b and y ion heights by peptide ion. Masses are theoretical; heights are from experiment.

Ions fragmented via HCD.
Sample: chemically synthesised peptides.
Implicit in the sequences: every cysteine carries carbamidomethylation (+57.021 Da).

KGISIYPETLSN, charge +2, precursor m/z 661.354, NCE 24
133.061: 44 y1
220.093: 100 y2
299.208: 4 b3
333.177: 12 y3
380.224: 1 b7²⁺
386.240: 2 b4
434.225: 6 y4
444.745: 1 b8²⁺
495.269: 13 b9²⁺
499.324: 22 b5
551.811: 8 b10²⁺
563.267: 1 y5
595.327: 28 b11²⁺
660.320: 43 y6
662.387: 58 b6
759.440: 2 b7
823.383: 20 y7
888.483: 17 b8
989.530: 36 b9
1023.499: 2 y9
1102.614: 73 b10
1189.646: 24 b11

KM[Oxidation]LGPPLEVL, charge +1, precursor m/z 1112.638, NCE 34
132.102: 1 y1
231.170: 1 y2
276.138: 2 b2
389.222: 3 b3
446.243: 2 b4
543.296: 3 b5
570.350: 8 y5
667.403: 100 y6
724.424: 10 y7
753.433: 5 b7
837.508: 5 y8
882.475: 8 b8
981.544: 5 b9
984.543: 1 y9

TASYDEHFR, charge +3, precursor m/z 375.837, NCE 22
173.092: 18 b2
175.119: 3 y1
230.127: 2 y3²⁺
294.648: 4 y4²⁺
322.187: 7 y2
352.162: 9 y5²⁺
433.693: 17 y6²⁺
459.246: 7 y3
477.209: 100 y7²⁺
512.728: 29 y8²⁺
538.214: 1 b5
588.289: 7 y4
703.316: 26 y5
866.379: 4 y6
953.411: 1 y7

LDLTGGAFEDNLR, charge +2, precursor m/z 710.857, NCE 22
175.119: 5 y1
229.118: 19 b2
288.203: 3 y2
342.202: 27 b3
402.246: 6 y3
443.250: 36 b4
461.225: 1 y8²⁺
489.736: 2 y9²⁺
500.271: 11 b5
517.273: 12 y4
540.259: 20 y10²⁺
557.293: 6 b6
596.801: 52 y11²⁺
628.330: 19 b7
646.315: 26 y5
654.315: 6 y12²⁺
775.398: 7 b8
793.384: 54 y6
864.421: 19 y7
904.441: 3 b9
921.442: 38 y8
978.464: 100 y9
1019.468: 2 b10
1079.512: 57 y10
1133.511: 1 b11
1192.596: 8 y11
1246.595: 2 b12
1307.623: 3 y12

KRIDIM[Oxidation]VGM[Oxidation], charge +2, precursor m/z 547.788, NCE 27
166.053: 100 y1
223.075: 98 y2
285.203: 5 b2
322.143: 42 y3
387.221: 19 b6²⁺
398.287: 3 b3
436.755: 30 b7²⁺
465.266: 28 b8²⁺
469.179: 15 y4
513.314: 28 b4
582.263: 6 y5
626.398: 24 b5
773.434: 60 b6
810.374: 3 y7
872.502: 73 b7
929.524: 64 b8
966.475: 2 y8

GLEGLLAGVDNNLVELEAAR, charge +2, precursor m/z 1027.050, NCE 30
171.113: 7 b2
175.119: 4 y1
246.156: 5 y2
300.155: 12 b3
317.193: 11 y3
357.177: 15 b4
446.236: 11 y4
470.261: 27 b5
559.320: 17 y5
583.345: 11 b6
654.382: 13 b7
688.362: 20 y6
711.404: 5 b8
787.431: 15 y7
792.423: 4 y15²⁺
810.472: 3 b9
900.515: 11 y8
1014.558: 5 y9
1128.601: 18 y10
1243.628: 50 y11
1266.669: 3 b13
1342.696: 19 y12
1399.718: 100 y13
1470.755: 79 y14
1583.839: 34 y15

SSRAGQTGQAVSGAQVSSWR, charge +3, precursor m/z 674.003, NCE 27
175.119: 4 y1
361.198: 4 y2
373.183: 3 b8²⁺
381.698: 9 y6²⁺
417.217: 4 y7²⁺
437.212: 26 b9²⁺
448.230: 12 y3
472.731: 54 b10²⁺
489.244: 10 y9²⁺
522.265: 17 b11²⁺
535.262: 37 y4
538.778: 8 y10²⁺
565.781: 15 b12²⁺
587.290: 9 b6
594.292: 6 b13²⁺
629.810: 6 b14²⁺
634.331: 27 y5
638.326: 3 y12²⁺
688.337: 9 b7
693.840: 7 b15²⁺
717.360: 4 y14²⁺
743.374: 5 b16²⁺
745.359: 10 b8
762.389: 30 y6
833.426: 15 y7
873.417: 19 b9
890.448: 51 y8
944.454: 41 b10
977.480: 100 y9
1043.523: 18 b11
1076.548: 21 y10
1130.555: 5 b12
1147.585: 8 y11
1258.613: 4 b14

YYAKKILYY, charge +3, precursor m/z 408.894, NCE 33
182.081: 100 y1
327.134: 17 b2
345.145: 18 y2
398.171: 4 b3
440.768: 4 b7²⁺
449.773: 5 y7²⁺
526.266: 6 b4
531.305: 5 y8²⁺
654.361: 6 b5
767.445: 11 b6
827.503: 4 y6
880.529: 15 b7
898.540: 3 y7

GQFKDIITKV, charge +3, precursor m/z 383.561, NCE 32
118.086: 12 y1
186.087: 61 b2
230.660: 6 y4²⁺
246.181: 94 y2
333.156: 7 b3
347.229: 100 y3
460.313: 43 y4
461.251: 12 b4
576.278: 69 b5
688.424: 14 y6
689.362: 22 b6
816.519: 8 y7

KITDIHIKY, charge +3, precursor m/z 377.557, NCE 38
182.081: 72 y1
242.186: 54 b2
280.663: 79 y4²⁺
310.176: 100 y2
337.205: 13 y5²⁺
343.234: 5 b3
354.706: 5 b6²⁺
394.719: 4 y6²⁺
423.260: 26 y3
445.243: 6 y7²⁺
458.261: 21 b4
475.295: 2 b8²⁺
560.319: 37 y4
571.345: 7 b5
673.403: 12 y5
708.404: 11 b6
788.430: 7 y6
889.478: 14 y7

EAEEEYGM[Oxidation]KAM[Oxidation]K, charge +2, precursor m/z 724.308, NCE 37
147.113: 31 y1
201.087: 100 b2
294.148: 38 y2
330.130: 51 b3
349.172: 3 y6²⁺
365.185: 41 y3
430.704: 9 y7²⁺
459.172: 20 b4
493.280: 30 y4
495.225: 3 y8²⁺
559.746: 6 y9²⁺
588.215: 9 b5
624.268: 5 y10²⁺
640.316: 8 y5
659.786: 3 y11²⁺
697.337: 50 y6
751.278: 1 b6
860.400: 35 y7
989.443: 16 y8
1083.430: 1 b9
1118.486: 10 y9
1154.467: 2 b10
1247.528: 4 y10